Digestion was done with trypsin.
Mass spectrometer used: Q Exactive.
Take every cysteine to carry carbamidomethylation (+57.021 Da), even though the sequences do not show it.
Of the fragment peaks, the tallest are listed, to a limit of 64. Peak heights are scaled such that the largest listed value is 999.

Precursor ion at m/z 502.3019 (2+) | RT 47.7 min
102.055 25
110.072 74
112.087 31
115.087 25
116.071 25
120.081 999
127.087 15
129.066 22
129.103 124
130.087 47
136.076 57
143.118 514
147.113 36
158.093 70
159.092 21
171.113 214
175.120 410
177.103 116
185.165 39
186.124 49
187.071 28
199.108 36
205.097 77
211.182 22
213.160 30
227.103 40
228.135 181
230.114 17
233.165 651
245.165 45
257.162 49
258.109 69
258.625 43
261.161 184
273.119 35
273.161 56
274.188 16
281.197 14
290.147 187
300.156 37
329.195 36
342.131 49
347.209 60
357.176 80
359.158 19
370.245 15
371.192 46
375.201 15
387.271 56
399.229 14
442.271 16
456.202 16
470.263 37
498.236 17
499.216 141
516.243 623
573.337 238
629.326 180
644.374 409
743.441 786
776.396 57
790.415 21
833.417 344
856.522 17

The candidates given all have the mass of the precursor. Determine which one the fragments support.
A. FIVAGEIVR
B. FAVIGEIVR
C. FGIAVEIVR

A fits best. Matches (b and y ions) = 8 for A, 5 for B and 5 for C.

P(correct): 99%
Fragment assignments: 102.055 [imm(E)], 112.087 [imm(R-NH3)], 120.081 [imm(F)], 129.066 [internal-AG], 143.118 [internal-VA-CO], 158.093 [y1-NH3], 171.113 [internal-VA], 175.120 [y1], 185.165 [internal-IV-CO], 187.071 [internal-GE], 213.160 [internal-IV], 228.135 [internal-VAG], 233.165 [a2], 257.162 [y2-NH3], 258.109 [internal-AGE], 261.161 [b2], 274.188 [y2], 300.156 [internal-GEI], 357.176 [internal-VAGE], 370.245 [y3-NH3], 371.192 [internal-AGEI], 387.271 [y3], 573.337 [y5], 644.374 [y6], 743.441 [y7], 856.522 [y8]